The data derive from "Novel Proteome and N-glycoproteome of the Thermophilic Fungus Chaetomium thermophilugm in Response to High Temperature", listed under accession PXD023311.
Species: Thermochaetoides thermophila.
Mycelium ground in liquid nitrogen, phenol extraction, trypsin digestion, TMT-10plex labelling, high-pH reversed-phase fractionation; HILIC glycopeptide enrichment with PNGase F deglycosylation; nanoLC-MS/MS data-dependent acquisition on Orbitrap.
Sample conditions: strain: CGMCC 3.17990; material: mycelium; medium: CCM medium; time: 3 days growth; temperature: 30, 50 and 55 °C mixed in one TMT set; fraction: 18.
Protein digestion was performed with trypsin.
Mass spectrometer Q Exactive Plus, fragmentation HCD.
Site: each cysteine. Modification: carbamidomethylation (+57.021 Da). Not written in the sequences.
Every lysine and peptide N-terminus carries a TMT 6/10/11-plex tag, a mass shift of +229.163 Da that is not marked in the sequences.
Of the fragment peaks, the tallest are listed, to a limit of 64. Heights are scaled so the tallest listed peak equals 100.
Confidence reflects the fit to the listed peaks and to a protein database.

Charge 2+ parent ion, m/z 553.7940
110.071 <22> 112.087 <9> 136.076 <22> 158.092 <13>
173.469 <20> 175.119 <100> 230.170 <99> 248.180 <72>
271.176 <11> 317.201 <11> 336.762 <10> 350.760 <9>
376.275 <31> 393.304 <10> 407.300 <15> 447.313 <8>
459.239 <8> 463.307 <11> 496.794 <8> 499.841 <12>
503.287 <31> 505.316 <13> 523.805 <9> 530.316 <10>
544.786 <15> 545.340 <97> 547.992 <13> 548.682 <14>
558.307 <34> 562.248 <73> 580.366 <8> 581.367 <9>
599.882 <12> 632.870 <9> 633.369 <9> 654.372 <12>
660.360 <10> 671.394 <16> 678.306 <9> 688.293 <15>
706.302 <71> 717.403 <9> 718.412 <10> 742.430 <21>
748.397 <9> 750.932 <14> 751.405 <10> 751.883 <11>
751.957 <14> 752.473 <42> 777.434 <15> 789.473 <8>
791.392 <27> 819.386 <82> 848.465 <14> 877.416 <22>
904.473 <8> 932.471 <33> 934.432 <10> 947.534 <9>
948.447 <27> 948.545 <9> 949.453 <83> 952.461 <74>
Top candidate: GCDGSLLR (confidence 0.99)
PTMs: only the fixed ones
Chemical formula: C42[13C]4H80N13[15N]O15S
Precursor error: -1.7 ppm
Intensity explained: 43%
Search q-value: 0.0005
Source protein: Copper-exporting ATPase-like protein (CTHT_0043360, G0S8T9)
Residues: 1681-1688
Taxon: Chaetomium thermophilum
Measured neutral mass: 1105.573 Da
Order taken from the database: G1-C2, G4-S5
Annotation: y1 +R 175.119, y5 545.340, y6 +D 660.360, b3 +GCD 562.248, b5 +GS 706.302, b6 +L 819.386, b7 +L 932.471, y1-NH3 158.092, y2-NH3 271.176, b5-H2O 688.293, a5 678.306, a6 791.392, a7 904.473, precursor-H2O++ 544.786, imm R-NH3 112.087, intact tag 230.170